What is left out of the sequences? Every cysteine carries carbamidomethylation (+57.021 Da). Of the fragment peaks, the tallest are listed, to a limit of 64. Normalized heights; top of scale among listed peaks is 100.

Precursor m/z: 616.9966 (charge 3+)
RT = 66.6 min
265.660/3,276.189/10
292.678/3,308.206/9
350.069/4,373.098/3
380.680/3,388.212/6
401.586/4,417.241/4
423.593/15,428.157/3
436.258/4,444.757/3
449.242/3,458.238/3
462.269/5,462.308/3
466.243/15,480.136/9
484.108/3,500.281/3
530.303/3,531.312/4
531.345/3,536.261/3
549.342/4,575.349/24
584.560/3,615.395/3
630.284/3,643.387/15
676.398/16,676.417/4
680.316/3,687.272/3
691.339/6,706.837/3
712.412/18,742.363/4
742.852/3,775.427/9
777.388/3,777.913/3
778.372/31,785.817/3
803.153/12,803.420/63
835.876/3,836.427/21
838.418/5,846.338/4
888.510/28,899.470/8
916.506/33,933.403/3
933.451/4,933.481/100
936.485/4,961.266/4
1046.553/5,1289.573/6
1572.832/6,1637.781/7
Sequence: YIRPICIPCTISSIR (confidence 99%)
Formula: C81H137N23O22S2; Calculated mass: 1847.9750 Da; Precursor error: -3.8 ppm; Explained intensity: 57%; Precursor neutral mass: 1847.968 Da
Assigned peaks:
  265.660 b4^2
  458.238 y8-H2O^2
  462.269 y4
  530.303 b4
  575.349 y5
  615.395 a5
  643.387 b5
  676.398 y6
  775.427 a6
  777.913 y13-H2O^2
  803.420 b6
  836.427 y7
  888.510 a7
  899.470 b7-NH3
  916.506 b7
  933.481 y8
  1046.553 y9
  1572.832 y13

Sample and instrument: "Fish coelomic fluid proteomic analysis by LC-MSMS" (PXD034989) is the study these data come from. Digestion of the proteins employed trypsin. For these measurements the instrument was timsTOF Pro.